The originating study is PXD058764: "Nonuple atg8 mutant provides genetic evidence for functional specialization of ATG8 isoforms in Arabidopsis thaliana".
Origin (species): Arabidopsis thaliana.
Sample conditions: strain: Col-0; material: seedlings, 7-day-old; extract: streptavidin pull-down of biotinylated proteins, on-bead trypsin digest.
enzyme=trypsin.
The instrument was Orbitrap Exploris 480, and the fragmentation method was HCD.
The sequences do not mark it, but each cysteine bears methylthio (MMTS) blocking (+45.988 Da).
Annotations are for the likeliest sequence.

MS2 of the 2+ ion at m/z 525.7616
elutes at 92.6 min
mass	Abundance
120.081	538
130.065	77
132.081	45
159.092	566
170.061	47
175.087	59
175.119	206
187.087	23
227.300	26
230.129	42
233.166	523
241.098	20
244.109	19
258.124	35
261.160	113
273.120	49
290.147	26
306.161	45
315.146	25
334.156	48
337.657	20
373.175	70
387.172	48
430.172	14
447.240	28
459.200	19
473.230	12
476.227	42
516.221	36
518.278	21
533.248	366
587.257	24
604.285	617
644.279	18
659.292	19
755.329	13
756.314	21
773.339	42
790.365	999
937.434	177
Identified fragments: y1 +R at 175.119, y2 +D at 290.147, y3 +W at 476.227, y4 +G at 533.248, y5 +A at 604.285, y6 +W at 790.365, y7 +F at 937.434, b2 +LF at 261.160, b3 +W at 447.240, b4 +A at 518.278, y2-NH3 at 273.120, y3-NH3 at 459.200, y4-NH3 at 516.221, y4-H2O^2 at 258.124, y5-NH3 at 587.257, y6-NH3 at 773.339, y6-NH3^2 at 387.172, a2 at 233.166, GW internal at 244.109, FW-CO internal at 306.161, WAG internal at 315.146, FW internal at 334.156, AGWD internal at 430.172, imm(F) at 120.081, imm(W) at 159.092
Leading candidate: LFWAGWDR (prob. 0.99)
Calculated mass: 1049.5083 Da; Precursor error: +0.3 ppm; Matched intensity: 90%; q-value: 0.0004; Order not fixed by the main ion series: none